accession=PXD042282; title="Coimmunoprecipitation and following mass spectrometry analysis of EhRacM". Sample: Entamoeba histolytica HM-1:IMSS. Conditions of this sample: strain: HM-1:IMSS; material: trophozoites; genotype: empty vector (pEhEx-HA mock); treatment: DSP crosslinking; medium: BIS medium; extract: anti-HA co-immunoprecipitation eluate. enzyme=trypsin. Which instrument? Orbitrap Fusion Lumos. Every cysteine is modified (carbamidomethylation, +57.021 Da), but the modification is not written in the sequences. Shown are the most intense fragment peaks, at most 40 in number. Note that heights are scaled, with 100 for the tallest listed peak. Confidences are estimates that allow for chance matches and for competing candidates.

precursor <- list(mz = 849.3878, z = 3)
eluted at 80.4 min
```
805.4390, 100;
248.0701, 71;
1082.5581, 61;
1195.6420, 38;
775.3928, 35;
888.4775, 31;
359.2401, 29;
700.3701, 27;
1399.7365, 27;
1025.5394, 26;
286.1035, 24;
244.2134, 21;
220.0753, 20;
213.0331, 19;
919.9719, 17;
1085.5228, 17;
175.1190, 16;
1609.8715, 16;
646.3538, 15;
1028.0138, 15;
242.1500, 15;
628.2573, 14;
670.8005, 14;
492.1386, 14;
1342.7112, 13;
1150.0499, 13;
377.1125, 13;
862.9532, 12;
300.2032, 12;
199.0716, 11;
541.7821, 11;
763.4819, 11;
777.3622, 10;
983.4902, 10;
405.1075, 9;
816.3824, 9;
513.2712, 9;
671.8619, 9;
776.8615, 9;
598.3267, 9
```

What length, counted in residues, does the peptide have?
23 residues.

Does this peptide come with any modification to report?
No reportable modification.

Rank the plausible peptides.
* SCEDSENDPLGFLGHIEATDAIR (99%)

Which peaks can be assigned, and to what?
175.1190 -> y1, 359.2401 -> y3, 646.3538 -> y6, 775.3928 -> y7, 888.4775 -> y8, 1025.5394 -> y9, 513.2712 -> y9^2+, 1082.5581 -> y10, 541.7821 -> y10^2+, 1195.6420 -> y11, 598.3267 -> y11^2+, 1342.7112 -> y12, 671.8619 -> y12^2+, 1399.7365 -> y13, 700.3701 -> y13^2+, 1609.8715 -> y15, 805.4390 -> y15^2+, 862.9532 -> y16^2+, 919.9719 -> y17^2+, 1028.0138 -> y19^2+, 1085.5228 -> y20^2+, 1150.0499 -> y21^2+, 248.0701 -> b2, 377.1125 -> b3, 492.1386 -> b4, 220.0753 -> a2, 405.1075 -> int. CED